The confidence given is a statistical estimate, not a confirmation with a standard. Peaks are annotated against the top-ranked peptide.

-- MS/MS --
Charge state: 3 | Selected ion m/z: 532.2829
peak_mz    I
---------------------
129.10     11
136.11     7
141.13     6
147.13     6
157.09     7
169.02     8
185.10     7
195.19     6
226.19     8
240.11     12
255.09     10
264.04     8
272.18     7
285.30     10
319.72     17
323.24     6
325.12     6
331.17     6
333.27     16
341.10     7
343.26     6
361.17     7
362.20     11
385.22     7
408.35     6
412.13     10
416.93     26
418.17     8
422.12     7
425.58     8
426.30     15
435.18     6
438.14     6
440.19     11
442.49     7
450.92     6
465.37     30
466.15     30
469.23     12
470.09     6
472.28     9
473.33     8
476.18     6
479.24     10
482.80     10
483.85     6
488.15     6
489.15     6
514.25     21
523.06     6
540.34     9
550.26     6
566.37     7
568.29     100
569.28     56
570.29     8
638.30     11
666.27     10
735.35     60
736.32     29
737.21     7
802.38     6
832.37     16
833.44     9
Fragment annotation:
| m/z | ion |
|---|---|
| 272.18 | y2 +PR |
| 385.22 | y3 +L |
| 472.28 | y4 +S |
| 569.28 | y5 +P |
| 736.32 | y6 +S[Phospho] |
| 466.15 | y8++ +PP |
| 226.19 | b2 +KP |
| 412.13 | b4 +SV |
| 469.23 | b5 +G |
| 568.29 | b6 +V |
| 333.27 | b7++ +P |
| 255.09 | y2-NH3 |
| 638.30 | y6-H3PO4 |
| 319.72 | y6-H3PO4++ |
| 735.35 | y7-H3PO4 |
| 832.37 | y8-H3PO4 |
| 550.26 | b6-H2O |
| 540.34 | a6 |
| 416.93 | y8-H3PO4++ or y7++ |
| 514.25 | y9++ or b10++ |
| 570.29 | y5 isotope |
| 737.21 | y6 isotope |
Proposed sequence: KPSVGVPPPS[Phospho]PSLPR (prob. 0.99)
Modifications: phosphorylation on S10; Formula: C69H116N19O22P; Calculated monoisotopic mass: 1593.8280 Da; Taxon: Mus musculus; Neutral mass: 1593.827 Da; Residues the ladder does not order: K1-P2, S3-V4, P14-R15

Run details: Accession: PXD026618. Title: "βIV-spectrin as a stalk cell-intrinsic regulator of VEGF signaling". This one is from Mus musculus. The instrument was Orbitrap Fusion Lumos. Fragment m/z values are accurate only to about 0.5.